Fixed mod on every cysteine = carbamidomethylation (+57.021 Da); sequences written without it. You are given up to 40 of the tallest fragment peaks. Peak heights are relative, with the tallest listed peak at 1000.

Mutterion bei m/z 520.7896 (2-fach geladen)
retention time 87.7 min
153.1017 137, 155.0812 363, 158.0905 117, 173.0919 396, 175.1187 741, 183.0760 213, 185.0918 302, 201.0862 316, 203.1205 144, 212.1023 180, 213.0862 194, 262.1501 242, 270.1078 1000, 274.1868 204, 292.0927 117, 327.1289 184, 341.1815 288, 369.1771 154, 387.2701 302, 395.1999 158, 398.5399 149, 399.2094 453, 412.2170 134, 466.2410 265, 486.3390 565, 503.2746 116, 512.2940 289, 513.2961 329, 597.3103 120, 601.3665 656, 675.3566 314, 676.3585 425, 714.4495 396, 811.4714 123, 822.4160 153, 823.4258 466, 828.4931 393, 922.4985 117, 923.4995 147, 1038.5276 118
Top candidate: DPNLDVLVR
How sure: 0.99
Calculated mass: 1039.5662 Da
Precursor error: -1.5 ppm
Matched intensity: 36%
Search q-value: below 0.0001
Organism: Ruegeria pomeroyi
Measured neutral mass: 1039.565 Da
Peak assignments:
153.1017 137 "unassigned", 155.0812 363 "unassigned", 158.0905 117 "y1-NH3", 173.0919 396 "unassigned", 175.1187 741 "y1", 183.0760 213 "unassigned", 185.0918 302 "a2", 201.0862 316 "unassigned", 203.1205 144 "unassigned", 212.1023 180 "unassigned", 213.0862 194 "b2", 262.1501 242 "unassigned", 270.1078 1000 "unassigned", 274.1868 204 "y2", 292.0927 117 "unassigned", 327.1289 184 "b3", 341.1815 288 "unassigned", 369.1771 154 "unassigned", 387.2701 302 "y3", 395.1999 158 "unassigned", 398.5399 149 "unassigned", 399.2094 453 "unassigned", 412.2170 134 "unassigned", 466.2410 265 "unassigned", 486.3390 565 "y4", 503.2746 116 "unassigned", 512.2940 289 "unassigned", 513.2961 329 "unassigned", 597.3103 120 "unassigned", 601.3665 656 "y5", 675.3566 314 "unassigned", 676.3585 425 "unassigned", 714.4495 396 "y6", 811.4714 123 "y7-NH3", 822.4160 153 "unassigned", 823.4258 466 "unassigned", 828.4931 393 "y7", 922.4985 117 "unassigned", 923.4995 147 "unassigned", 1038.5276 118 "unassigned"

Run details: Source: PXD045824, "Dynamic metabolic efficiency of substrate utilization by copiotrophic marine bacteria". The study's record names Alteromonas macleodii and Ruegeria pomeroyi DSS-3. The protein sample was treated with trypsin for digestion. For these measurements the instrument was Orbitrap Fusion.